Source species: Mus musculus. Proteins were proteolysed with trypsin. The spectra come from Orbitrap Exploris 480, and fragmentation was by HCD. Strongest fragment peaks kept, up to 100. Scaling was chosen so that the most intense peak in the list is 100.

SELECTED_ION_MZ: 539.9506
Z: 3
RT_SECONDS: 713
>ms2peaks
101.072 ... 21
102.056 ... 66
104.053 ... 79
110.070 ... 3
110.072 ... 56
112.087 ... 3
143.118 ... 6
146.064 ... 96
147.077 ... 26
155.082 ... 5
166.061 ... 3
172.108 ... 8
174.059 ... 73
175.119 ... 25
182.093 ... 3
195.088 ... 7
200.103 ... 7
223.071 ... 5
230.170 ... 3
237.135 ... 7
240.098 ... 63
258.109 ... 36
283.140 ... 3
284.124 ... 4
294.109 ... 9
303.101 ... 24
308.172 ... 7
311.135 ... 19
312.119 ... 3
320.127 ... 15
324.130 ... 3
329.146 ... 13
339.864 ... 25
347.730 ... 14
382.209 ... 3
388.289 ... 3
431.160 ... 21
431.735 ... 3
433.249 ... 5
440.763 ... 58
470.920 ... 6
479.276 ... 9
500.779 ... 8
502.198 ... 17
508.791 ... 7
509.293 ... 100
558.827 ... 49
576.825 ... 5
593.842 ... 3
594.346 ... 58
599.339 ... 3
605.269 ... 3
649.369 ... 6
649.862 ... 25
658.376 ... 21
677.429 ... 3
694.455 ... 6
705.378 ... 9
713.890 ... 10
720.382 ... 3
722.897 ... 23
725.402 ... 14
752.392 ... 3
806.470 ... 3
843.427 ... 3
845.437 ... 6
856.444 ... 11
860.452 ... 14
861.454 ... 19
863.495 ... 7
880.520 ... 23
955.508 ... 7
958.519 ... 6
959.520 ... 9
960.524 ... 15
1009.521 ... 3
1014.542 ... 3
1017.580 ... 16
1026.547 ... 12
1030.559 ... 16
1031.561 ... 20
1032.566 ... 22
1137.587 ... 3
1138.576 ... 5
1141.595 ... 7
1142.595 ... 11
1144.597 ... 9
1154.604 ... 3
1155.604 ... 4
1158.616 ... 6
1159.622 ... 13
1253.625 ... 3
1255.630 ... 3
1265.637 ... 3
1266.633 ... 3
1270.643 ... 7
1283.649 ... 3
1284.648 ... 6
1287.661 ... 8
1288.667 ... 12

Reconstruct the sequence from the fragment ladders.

The precursor m/z of 539.9506 at charge 3+ translates to a neutral mass of 1616.830 Da.

y ions in order from the C-terminus, measured from water plus a proton (19.018):
y1 175.119: +156.101 = R
y3 694.455: +519.336 = a gap that fits K(+304.21) + S (order open)
y ion 880.520: +186.065 = a gap that fits W, or A + D, or E + G (order open)
y ion 1017.580: +137.060 = H
Last y -> MH+ (whole peptide): 600.26 = a stretch that the mass alone does not identify

b series, read from the N-terminus, starting from a proton (1.007):
b1 174.059: +173.052 = M with the terminal +42.01
b2 303.101: +129.042 = E
b3 431.160: +128.059 = Q
b4 502.198: +71.038 = A

Joining the ladders at b 502.198 and y 1017.580: 99.07 = V

Reading, N- to C-terminus: [Acetyl]-MEQAVH[186.065][519.336]R (unresolved stretches are given as masses).

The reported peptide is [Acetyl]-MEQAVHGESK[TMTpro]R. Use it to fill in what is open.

- GE: calculated 186.064, observed 186.065
- SK[TMTpro]: calculated 519.334, observed 519.336
Its calculated mass is 1616.827 Da, and the precursor gives 1616.830.

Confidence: confident, 99%
Annotated peaks: 101.07 -> immonium Q, 102.06 -> immonium E, 104.05 -> immonium M, 110.07 -> immonium H, 112.09 -> immonium R-NH3, 146.06 -> a1, 172.11 -> QA-CO internal, 174.06 -> b1, 175.12 -> y1, 195.09 -> HG internal, 200.10 -> QA internal, 237.14 -> VH internal, 240.10 -> EQ-H2O internal, 258.11 -> EQ internal, 303.10 -> b2, 308.17 -> AVH internal, 311.14 -> EQA-H2O internal, 324.13 -> HGE internal, 329.15 -> EQA internal, 347.73 -> y3^2, 431.16 -> b3, 440.76 -> y5^2, 500.78 -> y6-NH3^2, 502.20 -> b4, 509.29 -> y6^2, 558.83 -> y7^2, 594.35 -> y8^2, 649.37 -> y9-H2O^2, 649.86 -> y9-NH3^2, 658.38 -> y9^2, 677.43 -> y3-NH3, 694.46 -> y3, 713.89 -> y10-H2O^2, 722.90 -> y10^2, 806.47 -> y4-NH3, 863.50 -> y5-NH3, 880.52 -> y5, 1017.58 -> y6